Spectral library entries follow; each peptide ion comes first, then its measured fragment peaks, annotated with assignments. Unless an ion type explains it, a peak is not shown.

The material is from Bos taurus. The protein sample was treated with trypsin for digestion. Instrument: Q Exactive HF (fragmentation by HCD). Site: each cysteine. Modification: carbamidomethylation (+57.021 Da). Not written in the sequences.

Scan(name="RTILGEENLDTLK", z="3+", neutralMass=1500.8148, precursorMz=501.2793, masses=np.array([147.113, 242.187, 260.197, 361.247, 371.239, 476.275, 541.346, 589.350, 670.388, 703.395, 832.438]), heights=np.array([100, 12, 81, 11, 31, 12, 19, 11, 17, 13, 11]), assignment=["y1", "y2-18", "y2", "y3", "b3", "y4", "b5", "y5", "b6", "y6", "y7"])
Match confidence: 0.99